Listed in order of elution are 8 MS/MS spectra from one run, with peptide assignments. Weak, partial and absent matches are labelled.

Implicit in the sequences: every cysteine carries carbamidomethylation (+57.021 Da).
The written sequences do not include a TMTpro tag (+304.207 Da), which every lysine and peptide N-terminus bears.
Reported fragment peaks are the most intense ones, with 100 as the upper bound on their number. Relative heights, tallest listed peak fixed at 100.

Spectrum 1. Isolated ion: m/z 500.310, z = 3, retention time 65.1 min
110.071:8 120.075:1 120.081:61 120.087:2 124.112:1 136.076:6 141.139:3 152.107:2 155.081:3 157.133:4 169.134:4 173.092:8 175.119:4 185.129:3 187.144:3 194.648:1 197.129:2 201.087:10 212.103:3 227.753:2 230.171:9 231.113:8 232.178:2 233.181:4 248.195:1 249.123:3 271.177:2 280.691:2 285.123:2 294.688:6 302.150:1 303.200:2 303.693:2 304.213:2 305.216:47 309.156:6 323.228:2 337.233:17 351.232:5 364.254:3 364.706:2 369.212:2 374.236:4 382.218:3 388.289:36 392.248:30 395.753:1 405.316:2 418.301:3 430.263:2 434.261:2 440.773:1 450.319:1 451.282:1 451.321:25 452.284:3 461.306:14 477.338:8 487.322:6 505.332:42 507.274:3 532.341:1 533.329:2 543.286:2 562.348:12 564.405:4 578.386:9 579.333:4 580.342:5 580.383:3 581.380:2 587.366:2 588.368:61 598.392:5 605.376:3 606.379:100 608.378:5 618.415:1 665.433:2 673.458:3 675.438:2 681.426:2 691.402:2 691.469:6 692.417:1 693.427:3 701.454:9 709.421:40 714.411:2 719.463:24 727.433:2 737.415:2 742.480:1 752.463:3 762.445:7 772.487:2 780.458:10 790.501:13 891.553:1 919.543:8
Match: SLTIAE[Dehydrated]FK 0.85 / something unlisted 0.15
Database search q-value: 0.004
Measured neutral mass: 1497.908 Da
Annotation:
| m/z | ion |
|---|---|
| 120.081 | imm(F) |
| 157.133 | int. IA-CO |
| 185.129 | int. IA |
| 305.216 | tag ion |
| 364.254 | a1 |
| 382.218 | y4-NH3^2+ |
| 392.248 | b1 |
| 451.321 | y1 |
| 477.338 | a2 |
| 487.322 | b2-H2O |
| 505.332 | b2 |
| 578.386 | a3 |
| 588.368 | b3-H2O |
| 598.392 | y2 |
| 606.379 | b3 |
| 691.469 | a4 |
| 701.454 | b4-H2O |
| 709.421 | y3 |
| 719.463 | b4 |
| 762.445 | y4-H2O |
| 772.487 | b5-H2O |
| 780.458 | y4 |
| 790.501 | b5 |

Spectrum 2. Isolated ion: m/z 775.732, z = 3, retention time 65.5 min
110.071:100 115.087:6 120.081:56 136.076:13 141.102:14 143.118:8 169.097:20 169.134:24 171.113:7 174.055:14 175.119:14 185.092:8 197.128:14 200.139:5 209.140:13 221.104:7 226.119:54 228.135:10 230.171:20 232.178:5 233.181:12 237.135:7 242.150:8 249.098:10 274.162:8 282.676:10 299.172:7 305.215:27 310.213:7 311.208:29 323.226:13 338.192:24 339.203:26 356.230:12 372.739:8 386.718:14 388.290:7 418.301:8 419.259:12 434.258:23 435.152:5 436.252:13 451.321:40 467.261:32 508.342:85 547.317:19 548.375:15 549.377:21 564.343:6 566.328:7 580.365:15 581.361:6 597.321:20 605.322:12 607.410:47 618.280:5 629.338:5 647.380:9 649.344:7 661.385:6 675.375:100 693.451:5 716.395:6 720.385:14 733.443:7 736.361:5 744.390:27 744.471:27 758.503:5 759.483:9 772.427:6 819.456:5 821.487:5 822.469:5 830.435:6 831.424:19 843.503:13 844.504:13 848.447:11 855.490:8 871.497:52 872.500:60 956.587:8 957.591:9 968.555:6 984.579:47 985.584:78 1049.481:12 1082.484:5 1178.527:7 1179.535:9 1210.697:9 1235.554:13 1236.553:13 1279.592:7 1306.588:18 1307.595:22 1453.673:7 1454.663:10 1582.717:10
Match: EYFSW[Dioxidation]EGAFQHVGK 0.90
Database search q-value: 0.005
Measured neutral mass: 2324.174 Da
Annotation:
| m/z | ion |
|---|---|
| 110.071 | imm(H) |
| 120.081 | imm(F) |
| 136.076 | imm(Y) |
| 305.215 | tag ion |
| 372.739 | y4^2+ |
| 434.258 | b1 |
| 435.152 | int. SW[Dioxidation]E |
| 451.321 | y1 |
| 508.342 | y2 |
| 597.321 | b2 |
| 607.410 | y3 |
| 716.395 | a3 |
| 744.390 | b3 |
| 744.471 | y4 |
| 831.424 | b4 |
| 1178.527 | b6 |
| 1179.535 | b6 isotope |
| 1235.554 | b7 |
| 1236.553 | b7 isotope |
| 1306.588 | b8 |
| 1307.595 | b8 isotope |
| 1453.673 | b9 |

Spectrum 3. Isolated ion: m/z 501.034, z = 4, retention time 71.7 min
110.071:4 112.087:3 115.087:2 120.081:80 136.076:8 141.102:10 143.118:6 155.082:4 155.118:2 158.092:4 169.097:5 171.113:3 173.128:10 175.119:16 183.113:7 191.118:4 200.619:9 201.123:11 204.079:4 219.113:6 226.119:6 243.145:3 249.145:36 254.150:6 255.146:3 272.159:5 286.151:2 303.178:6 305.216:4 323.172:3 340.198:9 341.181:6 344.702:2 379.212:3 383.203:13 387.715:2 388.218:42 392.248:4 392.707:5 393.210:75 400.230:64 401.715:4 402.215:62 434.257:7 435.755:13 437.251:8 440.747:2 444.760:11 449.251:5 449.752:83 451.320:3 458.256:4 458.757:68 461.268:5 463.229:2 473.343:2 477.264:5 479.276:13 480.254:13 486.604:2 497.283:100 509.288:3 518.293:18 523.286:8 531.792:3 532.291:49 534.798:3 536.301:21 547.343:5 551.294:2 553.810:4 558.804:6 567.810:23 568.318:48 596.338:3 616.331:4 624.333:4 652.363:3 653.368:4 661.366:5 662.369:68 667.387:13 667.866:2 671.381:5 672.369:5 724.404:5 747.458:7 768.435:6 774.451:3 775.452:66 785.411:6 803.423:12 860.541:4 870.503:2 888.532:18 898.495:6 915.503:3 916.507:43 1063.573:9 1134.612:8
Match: SSGPT[Dehydrated]SLFAVTVAPPGAR 0.55 / SSGPTS[Dehydrated]LFAVTVAPPGAR 0.30
Measured neutral mass: 2000.107 Da
Annotation, taking the likeliest candidate:
| m/z | ion |
|---|---|
| 112.087 | imm(R-NH3) |
| 120.081 | imm(F) |
| 141.102 | int. AP-CO |
| 143.118 | int. AV-CO |
| 155.082 | int. GP |
| 158.092 | y1-NH3 |
| 169.097 | int. AP |
| 171.113 | int. AV |
| 173.128 | int. SL-CO |
| 175.119 | y1 |
| 183.113 | int. SL-H2O |
| 191.118 | int. FA-CO |
| 200.619 | y4^2+ |
| 201.123 | int. SL |
| 219.113 | int. FA |
| 226.119 | int. PGA |
| 249.145 | y5^2+ |
| 254.150 | int. AVT-H2O |
| 272.159 | int. AVT |
| 286.151 | y3-NH3 |
| 303.178 | y3 |
| 305.216 | tag ion |
| 323.172 | int. APPG |
| 383.203 | y4-NH3 |
| 392.248 | b1 |
| 400.230 | y4 |
| 434.257 | y9^2+ |
| 461.268 | b2-H2O |
| 479.276 | b2 |
| 480.254 | y5-NH3 |
| 497.283 | y5 |
| 518.293 | b3-H2O |
| 534.798 | y11-NH3^2+ |
| 536.301 | b3 |
| 551.294 | y6-NH3 |
| 568.318 | y6 |
| 667.387 | y7 |
| 724.404 | y15-H2O^2+ |
| 768.435 | y8 |
| 785.411 | b6-H2O |
| 803.423 | b6 |
| 898.495 | b7-H2O |
| 916.507 | b7 |
| 1063.573 | b8 |
| 1134.612 | b9 |

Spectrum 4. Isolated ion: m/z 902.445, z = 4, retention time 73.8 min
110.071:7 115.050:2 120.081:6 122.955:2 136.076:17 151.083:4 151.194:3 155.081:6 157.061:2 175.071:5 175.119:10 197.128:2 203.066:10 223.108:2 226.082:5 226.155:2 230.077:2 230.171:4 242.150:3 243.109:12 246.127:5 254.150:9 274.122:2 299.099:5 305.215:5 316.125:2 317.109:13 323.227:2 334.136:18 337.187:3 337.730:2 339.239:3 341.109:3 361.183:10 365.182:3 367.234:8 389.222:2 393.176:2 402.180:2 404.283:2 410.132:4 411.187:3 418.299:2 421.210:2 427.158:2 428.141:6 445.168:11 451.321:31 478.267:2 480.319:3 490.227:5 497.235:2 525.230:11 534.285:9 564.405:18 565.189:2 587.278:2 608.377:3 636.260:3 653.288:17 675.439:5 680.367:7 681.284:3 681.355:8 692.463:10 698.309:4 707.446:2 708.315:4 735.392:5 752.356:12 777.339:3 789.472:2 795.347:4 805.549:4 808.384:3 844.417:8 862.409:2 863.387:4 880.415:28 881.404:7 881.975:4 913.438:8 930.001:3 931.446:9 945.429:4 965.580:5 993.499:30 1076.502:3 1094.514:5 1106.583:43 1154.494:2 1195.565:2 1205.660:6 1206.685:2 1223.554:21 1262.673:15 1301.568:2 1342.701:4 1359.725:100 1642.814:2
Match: NDFYSYEPPSENPPPETGESVCLQLK at M+1 0.55 / NDFYSYEPPSEN[Deamidated]PPPETGESVCLQLK 0.35
Measured neutral mass: 3605.751 Da (M+1 peak)
Annotation, taking the likeliest candidate:
| m/z | ion |
|---|---|
| 120.081 | imm(F) |
| 136.076 | imm(Y) |
| 305.215 | tag ion |
| 402.180 | int. CLQ |
| 411.187 | int. EPPS |
| 421.210 | int. PPPE |
| 451.321 | y1 |
| 525.230 | int. PPSEN |
| 534.285 | b2 |
| 564.405 | y2 |
| 675.439 | y3-NH3 |
| 681.355 | b3 |
| 692.463 | y3 |
| 805.549 | y4 |
| 844.417 | b4 |
| 913.438 | b5-H2O |
| 930.001 | y14^2+ |
| 931.446 | b5 |
| 965.580 | y5 |
| 1076.502 | b6-H2O |
| 1094.514 | b6 |
| 1195.565 | a7 |
| 1223.554 | b7 |

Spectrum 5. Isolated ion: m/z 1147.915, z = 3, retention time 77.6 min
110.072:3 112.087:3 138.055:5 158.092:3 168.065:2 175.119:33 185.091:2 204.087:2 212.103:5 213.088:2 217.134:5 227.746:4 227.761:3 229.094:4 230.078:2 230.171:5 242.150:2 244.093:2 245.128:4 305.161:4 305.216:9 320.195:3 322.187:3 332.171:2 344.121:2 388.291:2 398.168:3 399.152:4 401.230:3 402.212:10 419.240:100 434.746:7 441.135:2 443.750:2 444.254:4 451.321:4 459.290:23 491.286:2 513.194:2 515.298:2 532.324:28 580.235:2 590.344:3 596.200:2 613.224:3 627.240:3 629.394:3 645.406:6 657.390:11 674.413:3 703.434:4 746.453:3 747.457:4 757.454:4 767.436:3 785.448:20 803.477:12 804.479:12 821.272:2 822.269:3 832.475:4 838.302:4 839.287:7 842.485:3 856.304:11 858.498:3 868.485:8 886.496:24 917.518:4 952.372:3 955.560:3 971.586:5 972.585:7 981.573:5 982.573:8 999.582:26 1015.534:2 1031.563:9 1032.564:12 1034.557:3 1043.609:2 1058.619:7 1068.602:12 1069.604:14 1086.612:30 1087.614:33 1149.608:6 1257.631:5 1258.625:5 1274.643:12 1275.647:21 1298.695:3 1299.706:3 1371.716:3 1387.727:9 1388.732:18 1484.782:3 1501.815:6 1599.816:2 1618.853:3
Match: PGPTQTLSPN[Deamidated]GENNNDIIQDNNGTIIPFR 0.75 / PGPTQTLSPNGENNNDIIQDNN[Deamidated]GTIIPFR 0.05 / PGPTQTLSPNGENNNDIIQDN[Deamidated]NGTIIPFR 0.05
Measured neutral mass: 3440.723 Da
Annotation, taking the likeliest candidate:
| m/z | ion |
|---|---|
| 112.087 | imm(R-NH3) |
| 158.092 | y1-NH3 |
| 175.119 | y1 |
| 185.091 | int. SP |
| 213.088 | int. PN[Deamidated] |
| 217.134 | int. PF-CO |
| 229.094 | int. NN |
| 230.078 | int. ND |
| 242.150 | int. IQ |
| 244.093 | int. EN |
| 245.128 | int. PF |
| 305.161 | y2-NH3 |
| 305.216 | tag ion |
| 322.187 | y2 |
| 344.121 | int. NND |
| 399.152 | int. PN[Deamidated]GE |
| 401.230 | y3-H2O |
| 402.212 | y3-NH3 |
| 419.240 | y3 |
| 459.290 | b2 |
| 513.194 | int. PN[Deamidated]GEN |
| 515.298 | y4-NH3 |
| 532.324 | y4 |
| 627.240 | int. PN[Deamidated]GENN |
| 629.394 | a4 |
| 645.406 | y5 |
| 657.390 | b4 |
| 746.453 | y6 |
| 757.454 | a5 |
| 767.436 | b5-H2O |
| 785.448 | b5 |
| 803.477 | y7 |
| 804.479 | y7 isotope |
| 858.498 | a6 |
| 868.485 | b6-H2O |
| 886.496 | b6 |
| 917.518 | y8 |
| 971.586 | a7 |
| 981.573 | b7-H2O |
| 999.582 | b7 |
| 1031.563 | y9 |
| 1058.619 | a8 |
| 1068.602 | b8-H2O |
| 1069.604 | b8-H2O isotope |
| 1086.612 | b8 |
| 1087.614 | b8 isotope |
| 1257.631 | y11-NH3 |
| 1258.625 | y11-NH3 isotope |
| 1274.643 | y11 |
| 1298.695 | b10 |
| 1299.706 | b10 isotope |
| 1387.727 | y12 |

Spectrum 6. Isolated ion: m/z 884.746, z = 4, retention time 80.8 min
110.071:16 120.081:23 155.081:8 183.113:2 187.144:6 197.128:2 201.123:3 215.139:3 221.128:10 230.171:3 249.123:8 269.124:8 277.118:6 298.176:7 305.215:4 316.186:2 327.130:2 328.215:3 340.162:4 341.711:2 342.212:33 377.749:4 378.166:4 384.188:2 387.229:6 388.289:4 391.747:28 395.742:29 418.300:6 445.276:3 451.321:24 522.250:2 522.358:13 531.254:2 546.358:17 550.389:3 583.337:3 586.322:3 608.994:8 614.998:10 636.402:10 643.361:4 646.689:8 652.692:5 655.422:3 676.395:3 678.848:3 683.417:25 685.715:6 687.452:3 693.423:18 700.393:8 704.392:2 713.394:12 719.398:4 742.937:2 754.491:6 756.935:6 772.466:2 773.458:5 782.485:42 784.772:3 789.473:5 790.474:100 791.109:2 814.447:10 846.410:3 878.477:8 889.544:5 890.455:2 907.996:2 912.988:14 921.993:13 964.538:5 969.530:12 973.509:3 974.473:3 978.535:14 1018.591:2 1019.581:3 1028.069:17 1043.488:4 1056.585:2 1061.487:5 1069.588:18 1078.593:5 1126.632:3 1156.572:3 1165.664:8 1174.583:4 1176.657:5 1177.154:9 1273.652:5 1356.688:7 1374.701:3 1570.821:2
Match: LQHVPGTQPHLDQSIVTITFEVPGNAK at M+1 0.99
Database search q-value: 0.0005
Measured neutral mass: 3534.955 Da (M+1 peak)
Annotation:
| m/z | ion |
|---|---|
| 110.071 | imm(H) |
| 120.081 | imm(F) |
| 155.081 | int. PG |
| 183.113 | int. SI-H2O |
| 187.144 | int. TI-CO |
| 197.128 | int. VP |
| 201.123 | int. SI |
| 215.139 | int. TI |
| 221.128 | int. TF-CO |
| 249.123 | int. TF |
| 269.124 | int. PGN |
| 277.118 | int. FE |
| 298.176 | int. TIT-H2O |
| 305.215 | tag ion |
| 316.186 | int. TIT |
| 340.162 | int. PGNA |
| 342.212 | b3^2+ |
| 378.166 | int. TFE |
| 384.188 | int. PGTQ |
| 387.229 | y5-NH3^2+ |
| 391.747 | b4^2+ |
| 395.742 | y5^2+ |
| 418.300 | b1 |
| 445.276 | y6^2+ |
| 451.321 | y1 |
| 522.358 | y2 |
| 546.358 | b2 |
| 583.337 | b8^2+ |
| 614.998 | b14^3+ |
| 636.402 | y3 |
| 652.692 | b15^3+ |
| 655.422 | a3 |
| 676.395 | y4-NH3 |
| 683.417 | b3 |
| 685.715 | b16^3+ |
| 693.423 | y4 |
| 700.393 | b10^2+ |
| 719.398 | b17^3+ |
| 754.491 | a4 |
| 756.935 | b11^2+ |
| 782.485 | b4 |
| 790.474 | y5 |
| 814.447 | b12^2+ |
| 878.477 | b13^2+ |
| 889.544 | y6 |
| 912.988 | b14-H2O^2+ |
| 921.993 | b14^2+ |
| 969.530 | b15-H2O^2+ |
| 978.535 | b15^2+ |
| 1018.591 | y7 |
| 1028.069 | b16^2+ |
| 1069.588 | b17-H2O^2+ |
| 1078.593 | b17^2+ |
| 1126.632 | b18-NH3^2+ |
| 1165.664 | b8 |
| 1176.657 | b19-H2O^2+ |
| 1177.154 | b19-NH3^2+ |

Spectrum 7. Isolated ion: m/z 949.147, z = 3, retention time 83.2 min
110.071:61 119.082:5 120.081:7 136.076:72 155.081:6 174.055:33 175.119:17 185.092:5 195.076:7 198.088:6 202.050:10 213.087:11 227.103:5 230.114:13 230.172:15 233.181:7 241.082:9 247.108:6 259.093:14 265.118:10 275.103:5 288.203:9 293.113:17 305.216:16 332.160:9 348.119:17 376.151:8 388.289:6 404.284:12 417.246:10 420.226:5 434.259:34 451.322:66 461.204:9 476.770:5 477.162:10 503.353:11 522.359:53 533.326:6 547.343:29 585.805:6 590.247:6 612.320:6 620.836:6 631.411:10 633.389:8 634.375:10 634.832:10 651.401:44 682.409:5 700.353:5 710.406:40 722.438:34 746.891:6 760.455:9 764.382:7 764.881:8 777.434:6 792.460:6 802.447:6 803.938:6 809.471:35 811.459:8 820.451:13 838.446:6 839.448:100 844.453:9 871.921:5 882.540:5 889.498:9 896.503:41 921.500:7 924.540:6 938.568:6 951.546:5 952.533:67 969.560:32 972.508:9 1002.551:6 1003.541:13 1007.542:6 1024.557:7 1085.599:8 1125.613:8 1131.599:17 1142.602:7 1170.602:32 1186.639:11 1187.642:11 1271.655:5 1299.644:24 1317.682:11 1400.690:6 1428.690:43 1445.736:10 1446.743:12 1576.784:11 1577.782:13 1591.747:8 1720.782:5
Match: VVQEENQHMQMTIQALQDELR at M+1 0.80 / VVQEENQHMQ[Deamidated]MTIQALQDELR 0.10
Measured neutral mass: 2844.419 Da (M+1 peak)
Annotation, taking the likeliest candidate:
| m/z | ion |
|---|---|
| 110.071 | imm(H) |
| 175.119 | y1 |
| 288.203 | y2 |
| 305.216 | tag ion |
| 404.284 | b1 |
| 417.246 | y3 |
| 503.353 | b2 |
| 631.411 | b3 |
| 634.832 | b8^2+ |
| 700.353 | b9^2+ |
| 760.455 | b4 |
| 764.382 | b10^2+ |
| 764.881 | b10^2+ isotope |
| 844.453 | y7 |
| 871.921 | b12-NH3^2+ |
| 889.498 | b5 |
| 972.508 | y8 |
| 1003.541 | b6 |
| 1085.599 | y9 |
| 1131.599 | b7 |
| 1186.639 | y10 |
| 1187.642 | y10 isotope |
| 1317.682 | y11 |
| 1445.736 | y12 |
| 1446.743 | y12 isotope |
| 1576.784 | y13 |
| 1577.782 | y13 isotope |

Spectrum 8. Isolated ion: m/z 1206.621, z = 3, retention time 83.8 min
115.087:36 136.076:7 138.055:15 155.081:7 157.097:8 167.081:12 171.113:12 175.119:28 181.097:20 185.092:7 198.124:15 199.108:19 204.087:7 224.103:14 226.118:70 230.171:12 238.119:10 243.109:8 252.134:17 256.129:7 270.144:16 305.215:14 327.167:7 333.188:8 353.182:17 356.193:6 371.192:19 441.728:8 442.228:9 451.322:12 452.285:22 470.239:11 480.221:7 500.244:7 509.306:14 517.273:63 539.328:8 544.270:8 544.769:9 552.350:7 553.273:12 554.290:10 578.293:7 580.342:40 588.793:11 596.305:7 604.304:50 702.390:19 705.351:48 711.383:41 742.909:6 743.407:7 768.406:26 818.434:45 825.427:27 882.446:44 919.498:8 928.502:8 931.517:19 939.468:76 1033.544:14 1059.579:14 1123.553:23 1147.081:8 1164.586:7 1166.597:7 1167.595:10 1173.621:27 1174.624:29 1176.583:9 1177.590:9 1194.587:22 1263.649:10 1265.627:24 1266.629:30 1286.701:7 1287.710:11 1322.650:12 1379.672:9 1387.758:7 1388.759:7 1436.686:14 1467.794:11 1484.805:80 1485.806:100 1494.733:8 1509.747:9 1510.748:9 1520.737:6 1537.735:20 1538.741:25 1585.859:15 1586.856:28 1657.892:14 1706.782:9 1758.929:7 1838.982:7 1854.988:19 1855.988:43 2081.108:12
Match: FGAMGGGGPSAAGGGTPQPTATPTLNQLLTSPSSAR at M+1 0.85 / something unlisted 0.15
Measured neutral mass: 3616.841 Da (M+1 peak)
Annotation:
| m/z | ion |
|---|---|
| 155.081 | int. GP |
| 157.097 | int. PS-CO |
| 167.081 | int. PS-H2O |
| 171.113 | int. TP-CO |
| 175.119 | y1 |
| 181.097 | int. TP-H2O |
| 185.092 | int. PS |
| 198.124 | int. PQ-CO |
| 199.108 | int. TP |
| 226.118 | int. PQ |
| 238.119 | int. PSA-H2O |
| 243.109 | int. NQ |
| 252.134 | int. PTA-H2O |
| 256.129 | int. PSA |
| 270.144 | int. PTA |
| 305.215 | tag ion |
| 327.167 | int. TPQ |
| 333.188 | y3 |
| 353.182 | y7^2+ |
| 356.193 | int. LNQ |
| 371.192 | int. PTAT |
| 452.285 | b1 |
| 500.244 | y5-NH3 |
| 509.306 | b2 |
| 517.273 | y5 |
| 552.350 | a3 |
| 554.290 | int. PTLNQ |
| 580.342 | b3 |
| 596.305 | int. PQPTAT |
| 604.304 | y6 |
| 705.351 | y7 |
| 711.383 | b4 |
| 742.909 | y14^2+ |
| 743.407 | y14^2+ isotope |
| 768.406 | b5 |
| 818.434 | y8 |
| 825.427 | b6 |
| 882.446 | b7 |
| 919.498 | y18-NH3^2+ |
| 931.517 | y9 |
| 939.468 | b8 |
| 1059.579 | y10 |
| 1123.553 | b10 |
| 1166.597 | a11 |
| 1167.595 | y24-H2O^2+ |
| 1173.621 | y11 |
| 1174.624 | y11 isotope |
| 1176.583 | b11-H2O |
| 1177.590 | b11-H2O isotope |
| 1194.587 | b11 |
| 1265.627 | b12 |
| 1266.629 | b12 isotope |
| 1286.701 | y12 |
| 1287.710 | y12 isotope |
| 1322.650 | b13 |
| 1379.672 | b14 |
| 1387.758 | y13 |
| 1388.759 | y13 isotope |
| 1436.686 | b15 |
| 1467.794 | y14-NH3 |
| 1484.805 | y14 |
| 1485.806 | y14 isotope |
| 1509.747 | a16 |
| 1510.748 | y33-NH3^2+ |
| 1537.735 | b16 |
| 1538.741 | b16 isotope |
| 1585.859 | y15 |
| 1586.856 | y15 isotope |
| 1854.988 | y18 |
| 1855.988 | y18 isotope |

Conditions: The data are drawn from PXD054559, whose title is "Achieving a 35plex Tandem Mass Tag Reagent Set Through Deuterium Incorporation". The sample under study is from Homo sapiens. Sample conditions: material: cells. The protease here was trypsin. The data were collected using HCD fragmentation.